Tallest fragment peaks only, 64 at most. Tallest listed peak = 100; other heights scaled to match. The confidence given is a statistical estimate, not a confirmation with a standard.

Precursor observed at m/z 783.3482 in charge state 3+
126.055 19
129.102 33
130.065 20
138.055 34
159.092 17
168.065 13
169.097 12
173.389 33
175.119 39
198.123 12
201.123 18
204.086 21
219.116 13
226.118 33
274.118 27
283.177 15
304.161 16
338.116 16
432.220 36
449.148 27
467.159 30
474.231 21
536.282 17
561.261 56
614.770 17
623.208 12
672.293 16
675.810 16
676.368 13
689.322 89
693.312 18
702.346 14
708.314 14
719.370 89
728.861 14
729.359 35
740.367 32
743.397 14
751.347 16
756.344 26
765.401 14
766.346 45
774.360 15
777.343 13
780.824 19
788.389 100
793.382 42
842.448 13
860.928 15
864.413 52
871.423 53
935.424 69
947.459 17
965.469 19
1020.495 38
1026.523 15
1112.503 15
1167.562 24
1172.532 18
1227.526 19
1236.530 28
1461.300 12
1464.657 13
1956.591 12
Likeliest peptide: IGEVHEGAATM(+15.99)DWM(+15.99)VQEQER, probability 99%
Modified residues: oxidation on M11 and oxidation on M14
Elemental formula: C97H150N28O36S2
Monoisotopic mass: 2347.0209 Da
Mass error: +0.8 ppm
Matched intensity: 47%
Backbone bonds with an ion: 13 of 19
Order not shown by the fragments: I1-H5, E6-A8
Assignments:
immonium W	159.092
y1	175.119
y2	304.161
y3	432.220
internal-M(+15.99)DW	449.148
b10-H2O 2+	474.231
b5	536.282
y4	561.261
y5-NH3	672.293
y5	689.322
prec-H2O 3+	777.343
b14 2+	780.824
y6	788.389
b8	793.382
b9	864.413
y7-CH4SO	871.423
y7	935.424
b10-H2O	947.459
b10	965.469
b11	1112.503
y9-CH4SO	1172.532
b12	1227.526
y9	1236.530

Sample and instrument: Conditions of this sample: organism: human gut microbiota; material: fecal microbes (stool). Protease for the digest: trypsin. Peptides were fragmented with HCD and the spectra were recorded on Orbitrap Fusion.